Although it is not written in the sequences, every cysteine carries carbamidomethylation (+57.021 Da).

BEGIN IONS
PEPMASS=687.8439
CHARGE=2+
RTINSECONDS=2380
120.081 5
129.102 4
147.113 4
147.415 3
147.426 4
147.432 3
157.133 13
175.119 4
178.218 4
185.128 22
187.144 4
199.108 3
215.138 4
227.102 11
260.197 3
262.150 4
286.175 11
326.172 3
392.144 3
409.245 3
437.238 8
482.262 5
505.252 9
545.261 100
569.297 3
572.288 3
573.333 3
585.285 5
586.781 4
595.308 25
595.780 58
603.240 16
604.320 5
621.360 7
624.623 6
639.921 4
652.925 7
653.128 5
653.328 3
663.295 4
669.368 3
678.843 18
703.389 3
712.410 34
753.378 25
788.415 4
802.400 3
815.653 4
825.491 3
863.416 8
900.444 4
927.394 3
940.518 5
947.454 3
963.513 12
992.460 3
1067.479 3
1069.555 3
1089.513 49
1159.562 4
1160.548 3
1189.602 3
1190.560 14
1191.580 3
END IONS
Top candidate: AITPECVVGWSR (0.99)
Mods: only the fixed ones
Intensity explained: 57%
Backbone bonds with an ion: 9 of 11
Precursor neutral mass: 1373.673 Da
Assigned peaks: 545.261 = y9²⁺, 595.780 = y10²⁺, 1089.513 = y9, 185.128 = b2, 678.843 = prec-H2O²⁺, 1190.560 = y10, 157.133 = a2, 286.175 = b3, 227.102 = int. PE, 505.252 = y4, 863.416 = y7, 604.320 = y5, 215.138 = int. IT, 586.781 = y10-H2O²⁺, 262.150 = y2, 187.144 = int. IT-CO, 175.119 = y1, 992.460 = y8, 199.108 = int. TP, 703.389 = y6

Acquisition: Sample details: run type: standard. Tandem mass spectra were obtained by HCD. Sample: chemically synthesised peptides.